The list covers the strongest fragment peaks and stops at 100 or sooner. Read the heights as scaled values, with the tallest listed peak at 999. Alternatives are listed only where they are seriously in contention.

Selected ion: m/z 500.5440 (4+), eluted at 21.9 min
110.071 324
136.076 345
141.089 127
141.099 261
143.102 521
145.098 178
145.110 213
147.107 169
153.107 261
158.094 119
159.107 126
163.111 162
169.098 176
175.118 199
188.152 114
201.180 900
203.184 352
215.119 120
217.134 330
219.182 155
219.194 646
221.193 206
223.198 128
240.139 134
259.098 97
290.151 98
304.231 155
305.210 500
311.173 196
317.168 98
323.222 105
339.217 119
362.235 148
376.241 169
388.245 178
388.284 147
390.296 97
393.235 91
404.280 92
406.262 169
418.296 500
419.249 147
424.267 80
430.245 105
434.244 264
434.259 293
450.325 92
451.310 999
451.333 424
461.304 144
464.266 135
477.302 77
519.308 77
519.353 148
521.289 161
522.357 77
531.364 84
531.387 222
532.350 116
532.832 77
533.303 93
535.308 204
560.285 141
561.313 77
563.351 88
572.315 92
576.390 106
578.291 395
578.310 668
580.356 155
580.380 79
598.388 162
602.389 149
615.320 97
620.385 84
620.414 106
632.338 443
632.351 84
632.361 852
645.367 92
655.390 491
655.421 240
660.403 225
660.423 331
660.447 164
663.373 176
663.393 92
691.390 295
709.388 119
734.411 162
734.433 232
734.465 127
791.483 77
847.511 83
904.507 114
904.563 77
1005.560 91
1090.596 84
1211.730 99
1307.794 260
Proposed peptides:
  (+304.21)-ESGLPFK(+304.21)PAAAFR 0.90
Theoretical neutral mass: 1998.1512 Da; Matched intensity: 13%; Bonds covered: 10 of 12; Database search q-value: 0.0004
Peak identities: 158.094 y1-NH3 | 175.118 y1 | 406.262 a1 | 434.259 b1 | 464.266 y4 | 521.289 b2 | 532.832 y7^2 | 535.308 y5 | 578.310 b3 | 615.320 y6-NH3 | 632.351 y6 | 691.390 b4 | 904.507 b12-NH3^2 | 1211.730 y8

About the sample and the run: Species of origin: Arachis hypogaea. Experimental condition: run type: fraction series; material: shell; extract: high-pH reversed-phase peptide fraction; itraq channels: mixed treatment conditions. Protease: trypsin. The peptides were measured on TripleTOF 5600.